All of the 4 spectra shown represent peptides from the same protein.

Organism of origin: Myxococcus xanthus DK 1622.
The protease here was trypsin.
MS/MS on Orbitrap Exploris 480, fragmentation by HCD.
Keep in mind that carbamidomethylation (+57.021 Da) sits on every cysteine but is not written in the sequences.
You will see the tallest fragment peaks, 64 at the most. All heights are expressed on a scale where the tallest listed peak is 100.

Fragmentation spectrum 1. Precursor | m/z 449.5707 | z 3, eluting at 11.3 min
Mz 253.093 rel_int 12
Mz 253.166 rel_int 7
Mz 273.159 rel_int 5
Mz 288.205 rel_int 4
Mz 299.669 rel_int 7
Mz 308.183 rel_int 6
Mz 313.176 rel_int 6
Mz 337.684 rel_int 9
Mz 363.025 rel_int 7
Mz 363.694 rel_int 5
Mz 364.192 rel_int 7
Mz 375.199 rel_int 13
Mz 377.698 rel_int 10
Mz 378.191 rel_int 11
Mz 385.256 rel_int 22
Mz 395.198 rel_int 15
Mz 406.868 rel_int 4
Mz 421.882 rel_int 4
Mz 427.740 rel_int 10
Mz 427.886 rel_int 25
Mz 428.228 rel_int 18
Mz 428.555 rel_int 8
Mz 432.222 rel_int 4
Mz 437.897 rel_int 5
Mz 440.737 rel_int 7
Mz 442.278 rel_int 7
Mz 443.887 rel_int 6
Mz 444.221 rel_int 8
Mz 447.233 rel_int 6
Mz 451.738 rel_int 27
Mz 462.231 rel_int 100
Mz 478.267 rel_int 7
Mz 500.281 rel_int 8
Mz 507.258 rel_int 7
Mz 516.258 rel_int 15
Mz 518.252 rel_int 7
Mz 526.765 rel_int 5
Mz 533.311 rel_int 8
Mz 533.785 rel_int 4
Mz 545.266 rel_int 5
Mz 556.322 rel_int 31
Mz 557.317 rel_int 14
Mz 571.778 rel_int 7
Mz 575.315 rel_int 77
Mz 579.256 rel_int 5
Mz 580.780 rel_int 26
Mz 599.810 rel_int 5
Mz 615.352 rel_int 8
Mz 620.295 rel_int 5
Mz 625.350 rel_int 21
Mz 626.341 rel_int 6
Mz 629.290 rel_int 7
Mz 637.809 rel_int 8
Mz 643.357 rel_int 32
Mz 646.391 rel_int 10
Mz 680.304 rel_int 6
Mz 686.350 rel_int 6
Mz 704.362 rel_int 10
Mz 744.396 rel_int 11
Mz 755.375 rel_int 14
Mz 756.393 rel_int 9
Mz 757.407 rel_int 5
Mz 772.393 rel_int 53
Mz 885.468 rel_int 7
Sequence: LRATNSELSEAR (high, 99%)
Identified fragments:
* 462.231 = y4
* 575.315 = y5
* 772.393 = b7
* 643.357 = b6
* 556.322 = b5
* 625.350 = b6-H2O
* 755.375 = b7-NH3
* 375.199 = y3
* 378.191 = b7-NH3^2
* 744.396 = a7
* 377.698 = b7-H2O^2
* 704.362 = y6
* 444.221 = y4-H2O
* 442.278 = b4
* 885.468 = b8
* 253.166 = b2-NH3
* 313.176 = b6-H2O^2
* 686.350 = y6-H2O

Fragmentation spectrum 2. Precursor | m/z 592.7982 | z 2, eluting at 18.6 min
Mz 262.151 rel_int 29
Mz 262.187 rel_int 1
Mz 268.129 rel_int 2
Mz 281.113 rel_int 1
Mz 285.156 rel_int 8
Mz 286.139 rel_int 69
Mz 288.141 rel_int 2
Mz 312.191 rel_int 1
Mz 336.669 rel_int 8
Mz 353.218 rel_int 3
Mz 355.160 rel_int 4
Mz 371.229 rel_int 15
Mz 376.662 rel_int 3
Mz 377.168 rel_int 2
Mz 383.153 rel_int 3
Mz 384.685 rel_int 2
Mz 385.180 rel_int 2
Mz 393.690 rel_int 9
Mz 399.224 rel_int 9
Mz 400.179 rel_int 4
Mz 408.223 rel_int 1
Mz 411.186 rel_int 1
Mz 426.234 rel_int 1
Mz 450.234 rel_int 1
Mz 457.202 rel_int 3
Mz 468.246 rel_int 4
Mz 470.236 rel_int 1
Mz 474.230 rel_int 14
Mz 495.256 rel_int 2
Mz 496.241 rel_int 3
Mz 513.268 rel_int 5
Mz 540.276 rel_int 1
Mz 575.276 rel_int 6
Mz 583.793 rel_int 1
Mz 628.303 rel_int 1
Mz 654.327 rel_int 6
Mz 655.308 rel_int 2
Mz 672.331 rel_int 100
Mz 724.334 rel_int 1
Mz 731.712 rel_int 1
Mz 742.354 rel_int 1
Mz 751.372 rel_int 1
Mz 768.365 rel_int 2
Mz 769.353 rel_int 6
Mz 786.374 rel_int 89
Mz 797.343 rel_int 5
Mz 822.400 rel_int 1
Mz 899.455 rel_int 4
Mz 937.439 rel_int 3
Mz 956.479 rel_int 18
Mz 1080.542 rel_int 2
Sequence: DLGINPTPDSR (high, 99%)
Identified fragments:
* 672.331 = y6
* 786.374 = y7
* 286.139 = b3
* 262.151 = y2
* 956.479 = y9
* 371.229 = a4
* 474.230 = y4
* 399.224 = b4
* 393.690 = y7^2
* 336.669 = y6^2
* 285.156 = internal-GIN
* 769.353 = y7-NH3
* 654.327 = y6-H2O
* 575.276 = y5
* 513.268 = b5
* 899.455 = y8
* 496.241 = b5-NH3
* 457.202 = y4-NH3
* 384.685 = y7-H2O^2
* 655.308 = y6-NH3
* 385.180 = y7-NH3^2
* 268.129 = b3-H2O
* 768.365 = y7-H2O
* 288.141 = y5^2
* 495.256 = b5-H2O
* 426.234 = internal-INPT
* 411.186 = internal-PTPD
* 583.793 = parent-H2O^2
* 450.234 = y8^2

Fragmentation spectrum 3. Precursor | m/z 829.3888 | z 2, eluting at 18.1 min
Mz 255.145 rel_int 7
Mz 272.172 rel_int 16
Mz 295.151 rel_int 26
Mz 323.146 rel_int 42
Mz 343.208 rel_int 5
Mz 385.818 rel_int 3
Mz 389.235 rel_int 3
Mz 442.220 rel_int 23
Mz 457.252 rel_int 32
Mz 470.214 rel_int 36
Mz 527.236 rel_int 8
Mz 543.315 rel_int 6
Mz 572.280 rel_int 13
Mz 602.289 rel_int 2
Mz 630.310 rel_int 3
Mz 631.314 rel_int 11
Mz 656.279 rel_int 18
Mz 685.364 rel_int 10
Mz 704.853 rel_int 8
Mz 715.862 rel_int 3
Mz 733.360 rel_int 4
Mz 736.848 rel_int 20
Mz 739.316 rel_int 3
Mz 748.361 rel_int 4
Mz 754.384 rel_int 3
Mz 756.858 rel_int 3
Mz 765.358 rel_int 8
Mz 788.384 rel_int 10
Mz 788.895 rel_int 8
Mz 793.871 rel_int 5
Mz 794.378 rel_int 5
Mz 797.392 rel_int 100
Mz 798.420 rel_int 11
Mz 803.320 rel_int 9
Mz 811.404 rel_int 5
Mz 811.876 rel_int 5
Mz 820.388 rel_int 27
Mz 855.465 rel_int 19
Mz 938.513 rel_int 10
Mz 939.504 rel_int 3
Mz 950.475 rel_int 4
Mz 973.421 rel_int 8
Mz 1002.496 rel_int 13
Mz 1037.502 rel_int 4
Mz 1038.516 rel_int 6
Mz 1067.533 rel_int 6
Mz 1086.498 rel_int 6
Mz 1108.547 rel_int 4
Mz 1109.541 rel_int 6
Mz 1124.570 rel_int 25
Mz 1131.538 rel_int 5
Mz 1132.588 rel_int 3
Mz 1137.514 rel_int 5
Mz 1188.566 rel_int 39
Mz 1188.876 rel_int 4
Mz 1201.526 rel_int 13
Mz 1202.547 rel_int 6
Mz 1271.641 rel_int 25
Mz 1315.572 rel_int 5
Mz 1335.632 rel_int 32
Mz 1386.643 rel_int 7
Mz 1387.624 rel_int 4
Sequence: AGGHFGEM[+15.9949]GLIDNAPR (high, 99%)
Identified fragments:
* 797.392 = parent-CH4SO^2
* 323.146 = b4
* 1188.566 = y11
* 470.214 = b5
* 1335.632 = y12
* 457.252 = y4
* 820.388 = parent-H2O^2
* 295.151 = a4
* 1124.570 = y11-CH4SO
* 1271.641 = y12-CH4SO
* 442.220 = a5
* 736.848 = y13^2
* 855.465 = y8
* 656.279 = b7
* 272.172 = y2
* 572.280 = y5
* 1002.496 = y9
* 1201.526 = b12
* 685.364 = y6
* 803.320 = b8
* 704.853 = y13-CH4SO^2
* 765.358 = y14^2
* 527.236 = b6
* 973.421 = b10
* 255.145 = y2-NH3
* 1086.498 = b11
* 794.378 = y15^2+i
* 343.208 = y3
* 793.871 = y15^2
* 1131.538 = y10
* 1315.572 = b13
* 733.360 = y14-CH4SO^2
* 739.316 = b8-CH4SO
* 756.858 = y14-NH3^2

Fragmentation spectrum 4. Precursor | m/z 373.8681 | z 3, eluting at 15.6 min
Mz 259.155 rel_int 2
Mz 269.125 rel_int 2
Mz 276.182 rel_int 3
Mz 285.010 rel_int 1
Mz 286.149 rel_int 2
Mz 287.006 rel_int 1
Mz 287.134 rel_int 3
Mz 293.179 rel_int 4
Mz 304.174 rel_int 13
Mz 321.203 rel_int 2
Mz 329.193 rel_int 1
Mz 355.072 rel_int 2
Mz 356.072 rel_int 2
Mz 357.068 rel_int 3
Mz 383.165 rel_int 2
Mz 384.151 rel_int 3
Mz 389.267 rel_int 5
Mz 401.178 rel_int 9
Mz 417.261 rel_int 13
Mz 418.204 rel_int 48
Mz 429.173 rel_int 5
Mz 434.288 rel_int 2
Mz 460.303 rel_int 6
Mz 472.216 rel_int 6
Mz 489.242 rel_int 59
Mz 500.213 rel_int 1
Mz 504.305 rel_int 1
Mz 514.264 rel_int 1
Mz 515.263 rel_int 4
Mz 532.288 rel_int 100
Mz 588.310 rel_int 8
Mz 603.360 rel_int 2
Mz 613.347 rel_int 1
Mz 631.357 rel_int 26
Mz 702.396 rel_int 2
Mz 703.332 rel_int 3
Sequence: RFIDVANER (high, 99%)
Identified fragments:
* 532.288 = b4
* 489.242 = y4
* 418.204 = y3
* 631.357 = b5
* 417.261 = b3
* 304.174 = b2
* 401.178 = y3-NH3
* 588.310 = y5
* 472.216 = y4-NH3
* 389.267 = a3
* 515.263 = b4-NH3
* 703.332 = y6
* 276.182 = a2
* 287.134 = y2-NH3
* 702.396 = b6
* 603.360 = a5
* 286.149 = y2-H2O
* 613.347 = b5-H2O

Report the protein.
Protein phosphatase/cyclic nucleotide-binding domain protein (MXAN_4398, Q1D452).

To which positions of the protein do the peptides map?
DLGINPTPDSR (69-79), RFIDVANER (231-239), AGGHFGEMGLIDNAPR (337-352), LRATNSELSEAR (398-409).

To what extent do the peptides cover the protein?
They cover 11% of the protein, 48 of its 424 residues.